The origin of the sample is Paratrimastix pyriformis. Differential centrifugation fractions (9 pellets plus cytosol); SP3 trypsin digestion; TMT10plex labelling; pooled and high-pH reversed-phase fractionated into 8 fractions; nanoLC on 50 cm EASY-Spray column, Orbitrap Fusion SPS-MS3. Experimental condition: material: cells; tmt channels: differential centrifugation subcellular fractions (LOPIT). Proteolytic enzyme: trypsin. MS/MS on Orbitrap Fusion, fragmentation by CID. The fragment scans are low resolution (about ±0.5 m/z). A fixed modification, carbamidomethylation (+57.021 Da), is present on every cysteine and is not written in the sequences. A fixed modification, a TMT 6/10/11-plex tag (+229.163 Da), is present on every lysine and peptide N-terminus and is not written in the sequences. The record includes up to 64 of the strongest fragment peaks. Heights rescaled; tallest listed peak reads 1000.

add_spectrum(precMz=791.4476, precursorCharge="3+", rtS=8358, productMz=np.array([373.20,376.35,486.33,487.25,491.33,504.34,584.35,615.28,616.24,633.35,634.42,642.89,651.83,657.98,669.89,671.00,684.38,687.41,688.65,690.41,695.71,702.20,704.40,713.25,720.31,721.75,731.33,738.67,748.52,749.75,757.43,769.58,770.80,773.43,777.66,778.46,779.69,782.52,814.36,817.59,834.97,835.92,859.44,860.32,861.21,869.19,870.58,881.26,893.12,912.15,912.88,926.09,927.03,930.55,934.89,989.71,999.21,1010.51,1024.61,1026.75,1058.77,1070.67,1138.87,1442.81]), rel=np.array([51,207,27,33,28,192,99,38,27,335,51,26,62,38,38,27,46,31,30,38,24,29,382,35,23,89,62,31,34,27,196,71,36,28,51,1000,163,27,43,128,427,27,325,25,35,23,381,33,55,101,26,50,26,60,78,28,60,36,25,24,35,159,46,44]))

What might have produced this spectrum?
TIDATQPNPFQLLAEQK
Estimated confidence: high

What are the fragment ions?
376.35 (y1); 504.34 (y2); 633.35 (y3); 704.40 (y4); 817.59 (y5); 930.55 (y6); 1058.77 (y7); 651.83 (y9++); 757.43 (y11++); 731.33 (b5); 859.44 (b6); 1070.67 (b8); 584.35 (b9++); 657.98 (b10++); 1442.81 (b11); 721.75 (b11++); 778.46 (b12++); 834.97 (b13++); 870.58 (b14++); 999.21 (b16++); 486.33 (y2-H2O); 487.25 (y2-NH3); 687.41 (y4-NH3); 634.42 (y3 13C); 860.32 (b6 13C)

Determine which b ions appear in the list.
b5, b6, b8, b9, b10, b11, b12, b13, b14 and b16.

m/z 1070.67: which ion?
m/z 1070.67 is assigned as b8, that is, the first 8 residues (TIDATQPN), charge 1+.